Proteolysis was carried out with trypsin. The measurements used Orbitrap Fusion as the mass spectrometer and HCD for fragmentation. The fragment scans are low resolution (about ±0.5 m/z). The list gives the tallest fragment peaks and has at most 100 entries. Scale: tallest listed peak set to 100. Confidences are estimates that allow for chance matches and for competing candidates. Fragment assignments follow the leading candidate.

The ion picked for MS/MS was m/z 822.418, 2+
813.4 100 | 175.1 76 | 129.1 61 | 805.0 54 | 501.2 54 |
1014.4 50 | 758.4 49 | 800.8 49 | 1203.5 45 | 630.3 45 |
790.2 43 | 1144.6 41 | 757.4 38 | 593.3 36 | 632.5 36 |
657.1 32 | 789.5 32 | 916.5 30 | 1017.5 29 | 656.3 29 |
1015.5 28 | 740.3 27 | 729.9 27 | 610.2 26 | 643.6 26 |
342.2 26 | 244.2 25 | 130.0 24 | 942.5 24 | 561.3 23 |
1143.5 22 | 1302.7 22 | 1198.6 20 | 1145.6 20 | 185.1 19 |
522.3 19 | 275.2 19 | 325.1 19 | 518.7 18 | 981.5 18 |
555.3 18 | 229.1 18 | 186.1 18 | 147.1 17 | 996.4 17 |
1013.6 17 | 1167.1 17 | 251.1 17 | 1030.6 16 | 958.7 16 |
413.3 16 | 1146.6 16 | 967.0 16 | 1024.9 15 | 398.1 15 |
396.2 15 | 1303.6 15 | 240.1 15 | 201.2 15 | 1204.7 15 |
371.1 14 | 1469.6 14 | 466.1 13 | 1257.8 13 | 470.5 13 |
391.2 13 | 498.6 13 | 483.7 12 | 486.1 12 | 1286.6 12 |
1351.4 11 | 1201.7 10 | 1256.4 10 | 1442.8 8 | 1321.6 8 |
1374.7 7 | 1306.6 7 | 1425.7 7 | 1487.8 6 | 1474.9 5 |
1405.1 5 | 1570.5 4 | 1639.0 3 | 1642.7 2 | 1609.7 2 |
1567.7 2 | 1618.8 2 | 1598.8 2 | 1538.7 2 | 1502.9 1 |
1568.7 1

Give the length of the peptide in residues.
16 amino acid residues.

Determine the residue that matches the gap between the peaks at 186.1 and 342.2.
They sit 156.1 apart, and that matches arginine (R) (residue mass 156.1).

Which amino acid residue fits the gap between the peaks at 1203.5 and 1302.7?
The spacing of 99.2 matches valine (V), whose residue mass is 99.1.

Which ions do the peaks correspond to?
y1 +R 175.1, y5 501.2, y6 +E 630.3, y10 916.5, y11 +T 1017.5, y12 +W 1203.5, y13 +V 1302.7, y14 2+ +R 729.9, b2 +GQ 186.1, b3 +R 342.2, b10 1014.4, b11 +E 1143.5, b15 1469.6, y2-NH3 229.1, b3-NH3 325.1, b10-H2O 996.4, a7 757.4, a4 or y4-NH3 413.3, precursor-H2O 2+ 813.4, b10 13C 1015.5, y12 13C 1204.7, y13 13C 1303.6

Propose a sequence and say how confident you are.
GQRVWTGGGDEAALAR (confidence 99%)

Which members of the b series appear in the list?
b2, b3, b10, b11 and b15.

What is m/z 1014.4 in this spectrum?
m/z 1014.4 is identified as b10, representing the first 10 residues (GQRVWTGGGD), charge 1+.